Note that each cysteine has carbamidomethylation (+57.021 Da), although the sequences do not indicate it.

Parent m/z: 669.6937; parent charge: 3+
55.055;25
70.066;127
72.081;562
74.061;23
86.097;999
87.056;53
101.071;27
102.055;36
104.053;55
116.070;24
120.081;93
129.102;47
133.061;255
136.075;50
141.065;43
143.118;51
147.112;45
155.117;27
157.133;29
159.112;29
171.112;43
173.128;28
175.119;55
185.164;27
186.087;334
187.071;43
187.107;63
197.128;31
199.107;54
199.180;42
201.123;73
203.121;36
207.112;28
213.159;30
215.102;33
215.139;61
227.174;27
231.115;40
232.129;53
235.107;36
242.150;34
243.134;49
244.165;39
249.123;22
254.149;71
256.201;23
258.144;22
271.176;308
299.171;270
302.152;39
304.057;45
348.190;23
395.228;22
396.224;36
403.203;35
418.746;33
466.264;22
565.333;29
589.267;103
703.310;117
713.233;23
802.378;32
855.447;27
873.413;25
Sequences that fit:
1. GGALPPSIAVTVAAVNGENNR, 90%
PTMs: none
Formula: C85H143N27O29
Mass error: +2.4 ppm
Protein match: Argonaute (CNAG_04609, J9VW13)
Protein positions: 670-690
Neutral mass: 2006.059 Da
Order not shown by the fragments: G1-A3, P6-A13, G17-E18
Ions assigned: 70.066 [immonium P] | 72.081 [immonium V] | 74.061 [immonium T] | 86.097 [immonium L/I] | 87.056 [a2] | 102.055 [immonium E] | 143.118 [internal AV-CO] | 171.112 [internal AV] | 173.128 [internal SI-CO] | 175.119 [y1] | 186.087 [b3] | 187.071 [internal GE] | 201.123 [internal SI] | 242.150 [internal GAL] | 271.176 [a4] | 299.171 [b4] | 395.228 [internal LPPS] | 396.224 [b5] | 403.203 [y3] | 466.264 [internal PPSIA] | 565.333 [internal PPSIAV] | 589.267 [y5] | 703.310 [y6] | 802.378 [y7] | 873.413 [y8]

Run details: Biological source: Cryptococcus neoformans VNI. Sample conditions: strain: clinical isolate 2807 (VNI); material: cytoplasmic protein extract of yeast cells; medium: minimal medium. For digestion, trypsin was used. The instrument used was Q Exactive HF.